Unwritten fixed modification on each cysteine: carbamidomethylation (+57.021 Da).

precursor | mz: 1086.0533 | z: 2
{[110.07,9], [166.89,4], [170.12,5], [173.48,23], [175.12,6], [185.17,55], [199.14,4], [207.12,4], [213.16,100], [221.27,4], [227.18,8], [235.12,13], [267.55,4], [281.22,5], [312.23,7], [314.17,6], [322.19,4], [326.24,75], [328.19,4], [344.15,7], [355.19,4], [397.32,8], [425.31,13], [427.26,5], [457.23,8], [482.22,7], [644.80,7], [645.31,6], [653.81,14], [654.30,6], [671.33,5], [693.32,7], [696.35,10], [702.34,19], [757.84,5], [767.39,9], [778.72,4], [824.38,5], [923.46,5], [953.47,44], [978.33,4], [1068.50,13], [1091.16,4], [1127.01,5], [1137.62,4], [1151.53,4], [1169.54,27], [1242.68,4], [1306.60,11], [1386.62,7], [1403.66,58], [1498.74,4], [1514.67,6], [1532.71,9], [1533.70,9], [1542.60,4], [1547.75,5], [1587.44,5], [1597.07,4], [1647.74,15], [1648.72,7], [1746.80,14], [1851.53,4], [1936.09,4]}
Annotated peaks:
* 175.12 = y1
* 322.19 = y2
* 482.22 = y3
* 696.35 = y4
* 767.39 = y5
* 953.47 = y6
* 1068.50 = y7
* 1169.54 = y8
* 1306.60 = y9
* 653.81 = y9++
* 1403.66 = y10
* 702.34 = y10++
* 1532.71 = y11
* 1647.74 = y12
* 824.38 = y12++
* 1746.80 = y13
* 213.16 = b2
* 326.24 = b3
* 425.31 = b4
* 1151.53 = y8-H2O
* 644.80 = y9-H2O++
* 1386.62 = y10-NH3
* 693.32 = y10-H2O++
* 1514.67 = y11-H2O
* 757.84 = y11-H2O++
* 185.17 = a2
* 397.32 = a4
* 199.14 = int. VV
* 207.12 = int. PH-CO
* 227.18 = int. LL
* 235.12 = int. PH
* 312.23 = int. LVV
* 314.17 = int. VVD
* 344.15 = int. VDE
* 427.26 = int. LVVD
* 110.07 = H immonium
* 1533.70 = y11 iso1
What it could be:
1) VLLVVDEPHTDWAK[+86.0368]CFR, probability 90%
PTMs: hydroxyisobutyrylation on K14
Calculated mass: 2170.0881 Da
Explained intensity: 81%
Bond coverage: 15 of 16
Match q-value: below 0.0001
Protein: Synapsin-2 (Syn2, Q64332)
Stretches of unproven order: V1-L2

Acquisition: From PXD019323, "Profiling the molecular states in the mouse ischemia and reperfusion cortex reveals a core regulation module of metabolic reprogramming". Sample organism: Mus musculus. The proteins had been digested by trypsin. Precursors were fragmented using HCD; instrument: Q Exactive Plus.